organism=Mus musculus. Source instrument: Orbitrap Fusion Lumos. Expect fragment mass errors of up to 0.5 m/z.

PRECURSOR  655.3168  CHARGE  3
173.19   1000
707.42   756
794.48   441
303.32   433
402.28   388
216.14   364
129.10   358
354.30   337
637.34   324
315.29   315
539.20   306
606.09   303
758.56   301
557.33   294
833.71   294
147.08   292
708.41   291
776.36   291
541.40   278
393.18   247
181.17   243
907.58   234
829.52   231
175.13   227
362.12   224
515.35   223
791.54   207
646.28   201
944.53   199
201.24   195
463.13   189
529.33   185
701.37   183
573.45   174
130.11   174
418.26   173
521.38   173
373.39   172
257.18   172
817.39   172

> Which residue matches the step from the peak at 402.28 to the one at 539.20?
The gap comes to 136.92. The residue that fits is histidine (H), residue mass 137.06.

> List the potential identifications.
SQQQLHS(+79.97)PALSPAHSPAK - 95%

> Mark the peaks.
129.10 → y1-H2O
147.08 → y1
216.14 → b2
303.32 → y9³⁺
315.29 → y3
354.30 → y7²⁺
402.28 → y4
529.33 → b9²⁺ or y11-H2O²⁺
539.20 → y5
557.33 → a5
707.42 → y7
708.41 → y7 13C
776.36 → b15-H3PO4²⁺ or y8-H2O
794.48 → y8
907.58 → y9